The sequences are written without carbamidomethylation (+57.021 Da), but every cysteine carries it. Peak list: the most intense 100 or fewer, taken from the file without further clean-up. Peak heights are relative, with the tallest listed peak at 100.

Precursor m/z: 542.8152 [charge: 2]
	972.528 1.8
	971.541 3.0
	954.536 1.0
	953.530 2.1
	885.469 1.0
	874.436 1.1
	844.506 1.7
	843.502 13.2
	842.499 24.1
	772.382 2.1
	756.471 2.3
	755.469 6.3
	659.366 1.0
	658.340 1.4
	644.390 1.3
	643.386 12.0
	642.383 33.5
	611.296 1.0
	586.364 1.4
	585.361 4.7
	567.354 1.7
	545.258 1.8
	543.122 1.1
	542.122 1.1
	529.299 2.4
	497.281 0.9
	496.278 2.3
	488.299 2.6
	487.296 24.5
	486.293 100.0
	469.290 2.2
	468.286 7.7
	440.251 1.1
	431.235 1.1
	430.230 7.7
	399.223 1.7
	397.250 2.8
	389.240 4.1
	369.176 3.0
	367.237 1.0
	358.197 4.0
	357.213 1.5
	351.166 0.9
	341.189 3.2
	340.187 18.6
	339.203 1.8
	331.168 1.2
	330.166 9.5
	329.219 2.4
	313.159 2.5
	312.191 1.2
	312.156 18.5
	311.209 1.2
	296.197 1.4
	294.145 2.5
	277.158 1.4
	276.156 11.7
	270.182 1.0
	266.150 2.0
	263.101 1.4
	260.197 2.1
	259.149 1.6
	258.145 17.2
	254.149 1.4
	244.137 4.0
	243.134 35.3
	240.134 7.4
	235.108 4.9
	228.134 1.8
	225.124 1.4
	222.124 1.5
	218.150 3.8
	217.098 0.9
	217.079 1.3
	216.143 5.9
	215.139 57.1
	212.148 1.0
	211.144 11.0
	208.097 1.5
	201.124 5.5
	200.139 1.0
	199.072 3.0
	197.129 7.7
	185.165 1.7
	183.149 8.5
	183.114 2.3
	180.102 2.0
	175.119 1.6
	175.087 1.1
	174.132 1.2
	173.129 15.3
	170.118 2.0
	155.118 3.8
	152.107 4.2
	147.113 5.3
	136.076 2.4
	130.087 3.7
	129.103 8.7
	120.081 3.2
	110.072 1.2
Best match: LESIGVPLEK (prob. 99%)
Elemental formula: C49H85N11O16
Calculated mass: 1083.6176 Da
Error: -1.6 ppm
Explained intensity: 83%
Bonds covered: 9 of 9
Order not fixed by the main ion series: none
Ions assigned:
- y1-H2O, 129.103
- y1-NH3, 130.087
- y1, 147.113
- int SI-CO, 173.129
- int SI-CO 13C, 174.132
- int SI-H2O, 183.114
- int PL-CO, 183.149
- int VP, 197.129
- int SI, 201.124
- int PL, 211.144
- int PL 13C, 212.148
- a2, 215.139
- a2 13C, 216.143
- b2-H2O, 225.124
- b2, 243.134
- b2 13C, 244.137
- int GVP, 254.149
- y2-H2O, 258.145
- y2-H2O 13C, 259.149
- int IGV, 270.182
- y2, 276.156
- y2 13C, 277.158
- b3-H2O, 312.156
- b3-H2O 13C, 313.159
- b3, 330.166
- b3 13C, 331.168
- int PLE, 340.187
- int PLE 13C, 341.189
- int SIGV, 357.213
- int IGVP, 367.237
- y3, 389.240
- y4-H2O, 468.286
- y4-H2O 13C, 469.290
- y4, 486.293
- y4 13C, 487.296
- y4 13C2, 488.299
- y5-H2O, 567.354
- y5, 585.361
- y5 13C, 586.364
- y6, 642.383
- y6 13C, 643.386
- y6 13C2, 644.390
- y7, 755.469
- y7 13C, 756.471
- y8, 842.499
- y8 13C, 843.502
- y8 13C2, 844.506
- y9-H2O, 953.530
- y9-H2O 13C, 954.536
- y9, 971.541

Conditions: Species: Homo sapiens. The fragmentation method was HCD.